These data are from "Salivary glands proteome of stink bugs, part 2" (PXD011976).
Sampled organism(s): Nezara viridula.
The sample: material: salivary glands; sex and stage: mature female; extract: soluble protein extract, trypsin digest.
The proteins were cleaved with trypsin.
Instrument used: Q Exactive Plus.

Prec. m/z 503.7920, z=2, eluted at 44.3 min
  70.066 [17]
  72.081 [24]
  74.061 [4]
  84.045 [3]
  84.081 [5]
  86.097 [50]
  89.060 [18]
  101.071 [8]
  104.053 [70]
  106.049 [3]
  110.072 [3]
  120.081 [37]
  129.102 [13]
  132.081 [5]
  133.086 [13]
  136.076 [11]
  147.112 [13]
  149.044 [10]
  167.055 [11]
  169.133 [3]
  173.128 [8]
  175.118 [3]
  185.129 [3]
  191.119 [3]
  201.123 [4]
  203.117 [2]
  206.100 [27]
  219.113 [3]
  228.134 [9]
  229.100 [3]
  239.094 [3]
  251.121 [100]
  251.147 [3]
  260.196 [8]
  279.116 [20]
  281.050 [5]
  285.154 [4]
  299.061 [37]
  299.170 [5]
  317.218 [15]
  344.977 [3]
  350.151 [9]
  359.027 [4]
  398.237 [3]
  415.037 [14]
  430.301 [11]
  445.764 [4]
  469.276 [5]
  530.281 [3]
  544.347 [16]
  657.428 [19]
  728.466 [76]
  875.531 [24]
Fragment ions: 251.12 a2; 728.47 y7; 104.05 immonium M; 86.10 immonium L/I; 120.08 immonium F; 875.53 y8; 279.12 b2; 657.43 y6; 544.35 y5; 317.22 y3; 147.11 y1; 129.10 y1-H2O; 430.30 y4; 350.15 b3; 228.13 internal IN; 260.20 y2; 84.08 immonium K-NH3; 299.17 internal AIN; 285.15 internal NIG; 185.13 internal AI; 191.12 internal FA-CO; 398.24 internal INIG; 219.11 internal FA
Matches:
1) MFAINIGLK | confident
Monoisotopic mass: 1005.5681 Da
Error: +1.3 ppm
Bond coverage: 8 of 8
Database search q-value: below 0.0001
Precursor neutral mass: 1005.569 Da
Order not fixed by the main ion series: none